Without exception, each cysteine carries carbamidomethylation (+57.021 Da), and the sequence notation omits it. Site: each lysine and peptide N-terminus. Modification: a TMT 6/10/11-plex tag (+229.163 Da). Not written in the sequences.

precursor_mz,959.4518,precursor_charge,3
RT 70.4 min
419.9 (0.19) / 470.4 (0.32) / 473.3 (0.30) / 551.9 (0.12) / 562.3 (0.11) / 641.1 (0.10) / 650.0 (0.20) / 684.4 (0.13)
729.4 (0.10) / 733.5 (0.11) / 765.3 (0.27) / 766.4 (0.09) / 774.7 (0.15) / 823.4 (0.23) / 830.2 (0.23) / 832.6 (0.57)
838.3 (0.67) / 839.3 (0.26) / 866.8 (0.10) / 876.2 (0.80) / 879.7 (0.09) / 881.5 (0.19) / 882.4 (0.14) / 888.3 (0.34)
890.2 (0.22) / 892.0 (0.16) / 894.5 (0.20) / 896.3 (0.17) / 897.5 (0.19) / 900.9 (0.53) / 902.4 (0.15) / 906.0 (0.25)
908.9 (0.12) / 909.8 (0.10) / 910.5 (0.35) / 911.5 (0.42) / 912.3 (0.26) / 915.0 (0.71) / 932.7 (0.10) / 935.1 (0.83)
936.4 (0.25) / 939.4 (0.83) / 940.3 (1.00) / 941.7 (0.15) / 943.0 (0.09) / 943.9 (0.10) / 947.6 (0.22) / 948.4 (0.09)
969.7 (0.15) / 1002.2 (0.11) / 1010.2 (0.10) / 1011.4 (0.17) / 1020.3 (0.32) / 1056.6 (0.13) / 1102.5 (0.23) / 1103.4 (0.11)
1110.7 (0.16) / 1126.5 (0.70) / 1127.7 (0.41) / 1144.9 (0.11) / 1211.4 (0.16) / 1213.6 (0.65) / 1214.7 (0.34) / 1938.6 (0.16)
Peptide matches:
1. YSPTSPTYSPTS[Phospho]PVYTPTS[Phospho]PK (85%)
2. YSPTSPTYSPTS[Phospho]PVYTPT[Phospho]SPK (10%)
Too few site-determining ions to place the modification firmly.
Modifications: phosphorylation on S12 and phosphorylation on S19; Calculated mass: 2875.3376 Da; Error: -1.4 ppm; Matched intensity: 48%; Bond coverage: 9 of 20; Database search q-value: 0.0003; Precursor neutral mass: 2875.334 Da; Stretches of unproven order: Y1-S5, P6-Y8, P10-T11, P13-V14, P17-S19, P20-K21
Assignments, taking the likeliest candidate: y2 (473.3), y5^2 (419.9), y6 (939.4), y6^2 (470.4), y7 (1102.5), y7^2 (551.9), y9^2 (650.0), y10^2 (733.5), y12^2 (832.6), y13^2 (876.2), y16^2 (1056.6), b5 (765.3), b8 (1126.5), b9 (1213.6), b14^2 (888.3), b15^2 (969.7), b16^2 (1020.3), y10-H3PO4^2 (684.4), y12-H2O^2 (823.4), y13-H2O^2 (866.8), y5 or b13^2 (838.3), b5 13C (766.4), y7 13C (1103.4), b8 13C (1127.7), b9 13C (1214.7)

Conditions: The sample was obtained from Homo sapiens. Conditions of this sample: strain: HEK293T; material: cells; extract: phosphopeptide enrichment (Fe-NTA); fraction: 5. Protein digestion was performed with trypsin. The instrument was Orbitrap Fusion Lumos, and the fragmentation method was CID. Fragment tolerance: 0.5 m/z.